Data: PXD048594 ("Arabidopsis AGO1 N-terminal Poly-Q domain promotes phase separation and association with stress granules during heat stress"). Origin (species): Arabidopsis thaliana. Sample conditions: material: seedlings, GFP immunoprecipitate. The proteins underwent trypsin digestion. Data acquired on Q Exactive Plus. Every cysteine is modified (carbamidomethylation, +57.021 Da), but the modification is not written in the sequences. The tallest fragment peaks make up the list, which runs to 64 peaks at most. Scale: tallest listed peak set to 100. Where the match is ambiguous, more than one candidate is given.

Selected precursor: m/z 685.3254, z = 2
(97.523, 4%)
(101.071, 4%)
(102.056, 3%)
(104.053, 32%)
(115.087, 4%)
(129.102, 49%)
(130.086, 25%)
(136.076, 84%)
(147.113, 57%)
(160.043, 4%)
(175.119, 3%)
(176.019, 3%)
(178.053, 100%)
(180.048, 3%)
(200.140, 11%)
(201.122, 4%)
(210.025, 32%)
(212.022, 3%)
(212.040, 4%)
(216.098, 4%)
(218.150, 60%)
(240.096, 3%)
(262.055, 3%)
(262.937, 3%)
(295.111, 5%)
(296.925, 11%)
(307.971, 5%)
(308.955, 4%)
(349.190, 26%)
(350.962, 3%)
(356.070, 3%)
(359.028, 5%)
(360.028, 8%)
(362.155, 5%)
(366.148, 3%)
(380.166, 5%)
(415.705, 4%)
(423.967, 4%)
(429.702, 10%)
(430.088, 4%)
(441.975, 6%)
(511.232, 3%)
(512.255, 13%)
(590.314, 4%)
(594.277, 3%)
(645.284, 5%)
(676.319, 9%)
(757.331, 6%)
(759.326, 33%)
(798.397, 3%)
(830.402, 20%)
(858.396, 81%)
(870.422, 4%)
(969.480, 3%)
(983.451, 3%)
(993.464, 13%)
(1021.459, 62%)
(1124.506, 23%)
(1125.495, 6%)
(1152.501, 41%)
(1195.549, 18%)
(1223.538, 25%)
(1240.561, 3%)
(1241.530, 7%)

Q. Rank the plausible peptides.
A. (+42.01)-STREENVYMAK, very high

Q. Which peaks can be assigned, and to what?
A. 136.076 = imm. Y, 858.396 = b7, 1021.459 = b8, 218.150 = y2, 147.113 = y1, 129.102 = y1-H2O, 1152.501 = b9, 759.326 = b6, 104.053 = imm. M, 349.190 = y3, 130.086 = y1-NH3, 1223.538 = b10, 1124.506 = a9, 830.402 = a7, 1195.549 = a10, 993.464 = a8, 512.255 = y4, 200.140 = y2-H2O, 429.702 = b7^2+, 676.319 = prec-H2O^2+, 380.166 = b6^2+, 645.284 = b5, 295.111 = internal YM, 201.122 = y2-NH3, 511.232 = b8^2+, 102.056 = a1, 983.451 = y8, 366.148 = internal YMA

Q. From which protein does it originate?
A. 14-3-3-like protein GF14 psi (GRF3, P42644), residues 2 to 12 (not unique: other genes encoding it, 1).

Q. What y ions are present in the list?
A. y1, y2, y3, y4 and y8.

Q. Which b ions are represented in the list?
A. b5, b6, b7, b8, b9 and b10.

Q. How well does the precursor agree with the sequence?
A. The calculated value is m/z 685.3245, and the resulting error is +1.4 ppm.